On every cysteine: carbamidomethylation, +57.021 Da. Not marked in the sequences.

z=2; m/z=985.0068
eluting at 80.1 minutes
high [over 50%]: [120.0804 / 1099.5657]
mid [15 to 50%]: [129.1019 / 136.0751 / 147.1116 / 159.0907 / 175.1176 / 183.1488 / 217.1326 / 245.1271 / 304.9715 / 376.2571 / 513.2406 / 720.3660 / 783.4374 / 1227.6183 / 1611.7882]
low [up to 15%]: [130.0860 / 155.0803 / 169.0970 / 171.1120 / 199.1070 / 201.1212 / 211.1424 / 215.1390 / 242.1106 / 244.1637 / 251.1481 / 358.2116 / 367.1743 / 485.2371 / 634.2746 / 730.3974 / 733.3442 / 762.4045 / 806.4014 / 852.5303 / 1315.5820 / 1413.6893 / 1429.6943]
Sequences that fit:
* FPLPTWQPVAVVGEGTDR (probable)
Mods: none; Chemical formula: C91H137N23O26; Error: -5.8 ppm; Intensity explained: 61%; Bonds covered: 8 of 17; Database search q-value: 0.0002; From protein: Adenine nucleotide translocase lysine N-methyltransferase (Antkmt, Q501J2); Position in protein: 176-193; Taxon: Mus musculus; Neutral mass: 1967.999 Da; Order taken from the database: F1-P2, P4-T5, P8-V11, G13-D17
Ion assignments:
Imm-F 120.0804
Imm-W 159.0907
internal VA 171.1120
y1 175.1176
internal PL-CO 183.1488
internal PT 199.1070
internal PL 211.1424
a2 217.1326
b2 245.1271
b3 358.2116
internal PTWQ 513.2406
y6 634.2746
y7 733.3442
y15++ 806.4014
y11 1099.5657
y12 1227.6183
y13 1413.6893
y15 1611.7882

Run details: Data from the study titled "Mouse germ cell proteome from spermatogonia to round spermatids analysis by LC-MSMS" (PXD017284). The origin of the sample is Mus musculus. Proteomic profiling of mouse male germ cells isolated at nine sub-stages of spermatogenesis, from spermatogonia through meiosis to round spermatids. Each sample's peptides were split into five high-pH fractions and each fraction was analysed three times. Digestion enzyme: trypsin. MS instrument: Q Exactive HF | fragmentation: HCD.